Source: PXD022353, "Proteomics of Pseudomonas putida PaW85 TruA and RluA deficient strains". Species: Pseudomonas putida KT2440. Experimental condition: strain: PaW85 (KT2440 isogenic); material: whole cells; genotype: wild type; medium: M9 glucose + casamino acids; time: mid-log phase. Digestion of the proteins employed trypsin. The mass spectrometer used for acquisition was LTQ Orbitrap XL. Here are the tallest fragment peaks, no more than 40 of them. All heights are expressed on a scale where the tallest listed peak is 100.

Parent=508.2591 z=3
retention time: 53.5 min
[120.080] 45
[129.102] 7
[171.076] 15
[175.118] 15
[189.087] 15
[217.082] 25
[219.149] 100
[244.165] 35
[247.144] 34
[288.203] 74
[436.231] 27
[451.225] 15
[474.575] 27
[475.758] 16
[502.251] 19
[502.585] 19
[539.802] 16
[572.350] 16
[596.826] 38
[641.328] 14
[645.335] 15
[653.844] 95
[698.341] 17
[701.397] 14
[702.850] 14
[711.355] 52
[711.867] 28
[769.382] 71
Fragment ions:
y1 +R: 175.118
y2 +I: 288.203
y7++: 475.758
y8++ +K: 539.802
y9++ +N: 596.826
y10++ +N: 653.844
y10+++: 436.231
y11++ +D: 711.355
y11+++: 474.575
b2 +TD: 217.082
y10-NH3++: 645.335
y11-NH3++: 702.850
a2: 189.087
p-H2O+++: 502.251
p-NH3+++: 502.585
Best hit: TDNNKYRDVEIR (secure, 99%)
Modifications: none
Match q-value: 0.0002
Taxon: Pseudomonas putida